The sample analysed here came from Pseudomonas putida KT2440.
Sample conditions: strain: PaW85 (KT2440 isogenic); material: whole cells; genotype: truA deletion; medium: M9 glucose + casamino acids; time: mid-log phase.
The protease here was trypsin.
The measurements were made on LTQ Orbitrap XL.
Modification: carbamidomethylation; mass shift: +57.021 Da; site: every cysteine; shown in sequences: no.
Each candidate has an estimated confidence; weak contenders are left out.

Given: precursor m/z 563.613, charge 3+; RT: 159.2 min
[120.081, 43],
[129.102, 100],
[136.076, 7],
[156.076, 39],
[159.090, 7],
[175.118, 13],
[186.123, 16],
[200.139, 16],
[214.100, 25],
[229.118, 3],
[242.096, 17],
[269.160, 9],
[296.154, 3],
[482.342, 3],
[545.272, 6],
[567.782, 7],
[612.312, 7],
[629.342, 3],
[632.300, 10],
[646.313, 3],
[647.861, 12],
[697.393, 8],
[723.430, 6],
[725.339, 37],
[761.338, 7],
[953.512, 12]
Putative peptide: AKFPANLDADTFELH (confidence 0.99)
Elemental formula: C77H113N19O24
Calculated mass: 1687.8206 Da
Backbone bonds with an ion: 7 of 14
Protein's organism: Pseudomonas putida
Residues the ladder does not order: A1-K2, F3-N6, L7-A9, F12-E13
Interpreted peaks: immonium F (120.081), y1 (156.076), b2 (200.139), y2 (269.160), y4 (545.272), b6-NH3 (612.312), b6 (629.342), y5 (646.313), y6 (761.338)